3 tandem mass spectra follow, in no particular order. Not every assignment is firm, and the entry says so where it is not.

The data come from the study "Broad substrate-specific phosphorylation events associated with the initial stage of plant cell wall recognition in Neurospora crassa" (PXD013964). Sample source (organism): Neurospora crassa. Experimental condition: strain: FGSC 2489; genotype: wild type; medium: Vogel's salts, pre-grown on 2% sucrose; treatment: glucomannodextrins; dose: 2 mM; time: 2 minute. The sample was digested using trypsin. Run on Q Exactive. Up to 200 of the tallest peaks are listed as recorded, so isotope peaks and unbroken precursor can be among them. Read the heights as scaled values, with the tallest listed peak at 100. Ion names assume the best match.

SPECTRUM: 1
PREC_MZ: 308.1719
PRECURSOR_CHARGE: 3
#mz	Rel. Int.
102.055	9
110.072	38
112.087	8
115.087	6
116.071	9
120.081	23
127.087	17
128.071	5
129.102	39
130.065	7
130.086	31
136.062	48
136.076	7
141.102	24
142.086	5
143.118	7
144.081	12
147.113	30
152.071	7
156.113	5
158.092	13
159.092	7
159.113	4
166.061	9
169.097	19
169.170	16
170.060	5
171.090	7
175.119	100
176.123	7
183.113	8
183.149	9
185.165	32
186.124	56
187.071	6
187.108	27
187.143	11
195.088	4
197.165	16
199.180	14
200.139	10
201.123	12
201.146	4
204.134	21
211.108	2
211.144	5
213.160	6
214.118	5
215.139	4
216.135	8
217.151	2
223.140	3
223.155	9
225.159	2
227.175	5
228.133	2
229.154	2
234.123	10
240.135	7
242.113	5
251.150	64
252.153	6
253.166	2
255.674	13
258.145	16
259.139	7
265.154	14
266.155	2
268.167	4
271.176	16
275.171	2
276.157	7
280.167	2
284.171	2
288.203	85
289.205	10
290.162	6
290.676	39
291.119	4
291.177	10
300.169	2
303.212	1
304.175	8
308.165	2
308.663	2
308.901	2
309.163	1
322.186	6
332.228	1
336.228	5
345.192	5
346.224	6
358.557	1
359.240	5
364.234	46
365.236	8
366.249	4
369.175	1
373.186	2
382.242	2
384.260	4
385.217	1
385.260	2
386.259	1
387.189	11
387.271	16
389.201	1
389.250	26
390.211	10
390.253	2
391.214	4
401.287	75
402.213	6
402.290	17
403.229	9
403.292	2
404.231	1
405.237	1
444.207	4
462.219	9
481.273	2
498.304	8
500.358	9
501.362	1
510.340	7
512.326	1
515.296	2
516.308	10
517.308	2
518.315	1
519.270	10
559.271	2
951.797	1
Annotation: y1 +K 147.113; y2 +E 276.157; y4 +GE 462.219; y5 +P 559.271; b2 +LH 251.150; b3 +L 364.234; y1-H2O 129.102; y1-NH3 130.086; y2-H2O 258.145; y3-H2O 387.189; y4-H2O 444.207; b3-H2O 346.224; a2 223.155; E immonium 102.055; H immonium 110.072; b2 13C 252.153; b3 13C 365.236
Proposed peptide: LHLPGEEK [medium]

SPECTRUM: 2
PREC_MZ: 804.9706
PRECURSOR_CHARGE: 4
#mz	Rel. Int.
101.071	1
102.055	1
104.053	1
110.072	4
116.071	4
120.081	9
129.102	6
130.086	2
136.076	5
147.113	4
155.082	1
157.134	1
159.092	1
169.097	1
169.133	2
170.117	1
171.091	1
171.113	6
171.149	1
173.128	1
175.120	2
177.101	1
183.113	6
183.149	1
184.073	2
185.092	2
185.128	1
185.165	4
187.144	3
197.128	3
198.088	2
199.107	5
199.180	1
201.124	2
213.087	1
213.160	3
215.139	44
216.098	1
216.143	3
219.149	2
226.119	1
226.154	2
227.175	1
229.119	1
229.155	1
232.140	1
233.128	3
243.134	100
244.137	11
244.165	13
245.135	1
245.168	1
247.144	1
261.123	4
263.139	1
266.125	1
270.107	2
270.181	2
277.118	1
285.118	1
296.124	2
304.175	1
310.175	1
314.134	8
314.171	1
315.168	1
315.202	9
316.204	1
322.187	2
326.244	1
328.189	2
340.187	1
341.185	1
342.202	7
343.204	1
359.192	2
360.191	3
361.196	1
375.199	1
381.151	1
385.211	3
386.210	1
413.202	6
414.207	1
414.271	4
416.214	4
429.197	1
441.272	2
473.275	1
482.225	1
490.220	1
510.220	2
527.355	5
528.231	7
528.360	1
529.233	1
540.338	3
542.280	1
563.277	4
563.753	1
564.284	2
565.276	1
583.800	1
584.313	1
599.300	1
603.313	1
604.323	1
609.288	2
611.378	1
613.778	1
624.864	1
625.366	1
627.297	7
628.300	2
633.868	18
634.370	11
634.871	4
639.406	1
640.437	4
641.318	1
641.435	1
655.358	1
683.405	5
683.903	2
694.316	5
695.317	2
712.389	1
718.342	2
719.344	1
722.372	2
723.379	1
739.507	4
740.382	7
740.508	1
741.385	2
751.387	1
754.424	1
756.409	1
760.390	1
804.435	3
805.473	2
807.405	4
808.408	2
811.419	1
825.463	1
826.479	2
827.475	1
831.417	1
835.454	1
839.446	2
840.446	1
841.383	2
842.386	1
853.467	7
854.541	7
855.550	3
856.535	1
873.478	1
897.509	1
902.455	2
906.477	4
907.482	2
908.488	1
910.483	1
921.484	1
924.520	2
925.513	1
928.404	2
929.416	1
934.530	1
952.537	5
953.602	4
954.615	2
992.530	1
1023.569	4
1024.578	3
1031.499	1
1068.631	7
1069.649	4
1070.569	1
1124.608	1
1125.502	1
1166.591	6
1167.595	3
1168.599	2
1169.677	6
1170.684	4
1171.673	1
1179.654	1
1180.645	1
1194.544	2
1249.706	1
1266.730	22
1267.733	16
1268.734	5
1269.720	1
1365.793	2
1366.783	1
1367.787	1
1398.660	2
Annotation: no ion series assigned
Proposed peptide: not identified

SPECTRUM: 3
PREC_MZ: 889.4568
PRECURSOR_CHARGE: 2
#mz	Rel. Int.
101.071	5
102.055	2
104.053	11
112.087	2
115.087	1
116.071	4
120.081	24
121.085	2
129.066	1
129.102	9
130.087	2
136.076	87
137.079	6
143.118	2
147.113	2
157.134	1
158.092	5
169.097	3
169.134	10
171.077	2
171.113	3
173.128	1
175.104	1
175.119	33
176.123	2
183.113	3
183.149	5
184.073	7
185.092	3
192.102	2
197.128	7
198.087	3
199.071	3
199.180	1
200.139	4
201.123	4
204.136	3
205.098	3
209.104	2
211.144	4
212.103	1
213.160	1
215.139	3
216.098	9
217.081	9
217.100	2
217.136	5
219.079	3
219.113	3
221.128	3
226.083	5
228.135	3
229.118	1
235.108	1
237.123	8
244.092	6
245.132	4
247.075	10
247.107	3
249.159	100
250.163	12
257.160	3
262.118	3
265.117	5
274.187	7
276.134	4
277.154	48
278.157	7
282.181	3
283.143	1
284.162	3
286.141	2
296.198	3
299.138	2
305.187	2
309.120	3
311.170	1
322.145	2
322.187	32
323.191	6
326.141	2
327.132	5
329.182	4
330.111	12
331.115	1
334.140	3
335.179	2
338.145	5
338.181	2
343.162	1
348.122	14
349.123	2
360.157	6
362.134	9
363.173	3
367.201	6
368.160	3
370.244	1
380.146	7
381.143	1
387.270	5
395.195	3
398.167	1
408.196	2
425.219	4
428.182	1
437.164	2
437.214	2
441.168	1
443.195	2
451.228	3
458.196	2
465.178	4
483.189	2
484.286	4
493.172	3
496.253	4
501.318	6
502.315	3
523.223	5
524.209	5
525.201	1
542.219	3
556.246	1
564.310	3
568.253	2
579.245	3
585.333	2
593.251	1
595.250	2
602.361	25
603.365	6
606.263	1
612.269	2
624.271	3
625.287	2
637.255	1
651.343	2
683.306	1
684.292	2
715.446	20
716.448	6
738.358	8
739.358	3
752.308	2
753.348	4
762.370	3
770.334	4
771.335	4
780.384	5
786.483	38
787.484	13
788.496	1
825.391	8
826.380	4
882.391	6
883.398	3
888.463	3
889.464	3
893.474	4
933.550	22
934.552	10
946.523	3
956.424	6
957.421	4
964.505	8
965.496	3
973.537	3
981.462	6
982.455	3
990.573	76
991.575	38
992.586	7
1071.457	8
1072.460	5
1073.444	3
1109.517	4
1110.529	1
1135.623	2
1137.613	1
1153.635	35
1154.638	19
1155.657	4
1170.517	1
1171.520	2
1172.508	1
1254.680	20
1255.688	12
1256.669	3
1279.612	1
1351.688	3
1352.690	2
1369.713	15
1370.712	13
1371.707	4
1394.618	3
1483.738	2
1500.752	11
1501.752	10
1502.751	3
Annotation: no ion series assigned
Proposed peptide: no peptide assigned